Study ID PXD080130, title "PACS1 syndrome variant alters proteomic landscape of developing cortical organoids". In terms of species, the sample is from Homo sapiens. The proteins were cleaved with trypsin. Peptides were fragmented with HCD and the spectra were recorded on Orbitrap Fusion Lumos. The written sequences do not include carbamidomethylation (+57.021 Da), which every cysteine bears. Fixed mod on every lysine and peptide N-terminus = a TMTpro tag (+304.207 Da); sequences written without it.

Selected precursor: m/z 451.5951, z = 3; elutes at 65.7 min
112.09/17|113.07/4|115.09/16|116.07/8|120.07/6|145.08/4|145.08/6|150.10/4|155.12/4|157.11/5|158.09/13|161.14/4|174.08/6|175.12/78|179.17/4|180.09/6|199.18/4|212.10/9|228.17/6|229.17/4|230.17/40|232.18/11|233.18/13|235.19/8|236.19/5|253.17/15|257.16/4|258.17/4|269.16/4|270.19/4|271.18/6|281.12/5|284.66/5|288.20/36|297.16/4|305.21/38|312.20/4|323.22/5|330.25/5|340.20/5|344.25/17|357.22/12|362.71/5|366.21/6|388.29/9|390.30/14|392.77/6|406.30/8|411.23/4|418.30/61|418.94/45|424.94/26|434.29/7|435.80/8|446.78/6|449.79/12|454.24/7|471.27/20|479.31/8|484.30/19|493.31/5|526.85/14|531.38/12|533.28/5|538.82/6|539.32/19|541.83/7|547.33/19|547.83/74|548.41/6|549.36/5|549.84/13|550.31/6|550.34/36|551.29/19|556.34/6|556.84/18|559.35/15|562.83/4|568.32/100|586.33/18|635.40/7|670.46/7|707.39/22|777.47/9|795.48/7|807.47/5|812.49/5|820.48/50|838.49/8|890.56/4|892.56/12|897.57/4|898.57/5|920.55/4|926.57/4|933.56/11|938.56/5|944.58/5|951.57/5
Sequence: LLRPNS(ph)LR
Match confidence: firm
Modified residues: phosphorylation on S6
Monoisotopic mass: 1351.7662 Da
Share of listed intensity explained: 40%
Bond coverage: 7 of 7
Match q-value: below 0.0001
Protein's organism: Homo sapiens
Measured neutral mass: 1351.763 Da
Order taken from the database: none
Fragment annotation: imm. R-NH3 at 112.09; y1-H2O at 157.11; y1-NH3 at 158.09; y1 at 175.12; y2-H2O at 270.19; y2-NH3 at 271.18; y5-H3PO4^2 at 284.66; y2 at 288.20; cleaved tag at 305.21; b3^2 at 344.25; y3-H3PO4 at 357.22; y6-H3PO4^2 at 362.71; a1 at 390.30; b4^2 at 392.77; b1 at 418.30; precursor-H3PO4^3 at 418.94; b5^2 at 449.79; y4-H3PO4 at 471.27; b6-H3PO4^2 at 484.30; b2 at 531.38; y5-H3PO4 at 568.32; b3-NH3 at 670.46